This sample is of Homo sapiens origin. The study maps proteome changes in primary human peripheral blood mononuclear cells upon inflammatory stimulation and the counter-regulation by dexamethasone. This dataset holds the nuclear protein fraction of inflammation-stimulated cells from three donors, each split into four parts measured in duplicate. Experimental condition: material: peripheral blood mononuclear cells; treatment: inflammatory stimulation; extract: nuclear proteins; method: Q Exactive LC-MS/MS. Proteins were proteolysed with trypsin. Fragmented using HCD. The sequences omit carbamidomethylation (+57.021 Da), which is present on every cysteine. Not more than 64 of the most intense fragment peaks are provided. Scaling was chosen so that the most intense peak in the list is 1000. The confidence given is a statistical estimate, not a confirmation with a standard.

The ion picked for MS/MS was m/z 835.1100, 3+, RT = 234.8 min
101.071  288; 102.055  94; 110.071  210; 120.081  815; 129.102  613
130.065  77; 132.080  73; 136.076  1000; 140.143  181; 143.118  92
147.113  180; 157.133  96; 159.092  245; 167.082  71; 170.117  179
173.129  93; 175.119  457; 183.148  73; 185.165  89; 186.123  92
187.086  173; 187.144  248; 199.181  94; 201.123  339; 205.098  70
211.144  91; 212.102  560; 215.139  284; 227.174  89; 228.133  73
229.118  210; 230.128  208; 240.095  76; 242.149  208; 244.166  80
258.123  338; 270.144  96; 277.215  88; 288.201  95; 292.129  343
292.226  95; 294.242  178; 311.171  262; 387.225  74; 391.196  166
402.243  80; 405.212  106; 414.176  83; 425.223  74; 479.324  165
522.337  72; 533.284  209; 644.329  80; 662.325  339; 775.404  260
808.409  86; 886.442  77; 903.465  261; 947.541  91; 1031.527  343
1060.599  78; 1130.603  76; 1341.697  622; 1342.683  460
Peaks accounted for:
* 101.07 = immonium Q
* 102.06 = immonium E
* 136.08 = immonium Y
* 159.09 = immonium W
* 175.12 = y1
* 230.13 = a2
* 258.12 = b2
* 288.20 = y2
* 311.17 = internal-PNV
* 391.20 = internal-VYQ
* 402.24 = y3
* 405.21 = internal-YQL
* 414.18 = b4-18
* 533.28 = y4
* 644.33 = b6
* 662.33 = y5
* 775.40 = y6
* 886.44 = y7-17
* 903.47 = y7
* 1031.53 = y8
* 1130.60 = y9
* 1341.70 = y11
Candidates, best first:
#1 AWSSIVYQLIPNVQQLEMNLR at M+1 (0.80)
Observed mass: 2502.308 Da (M+1 peak)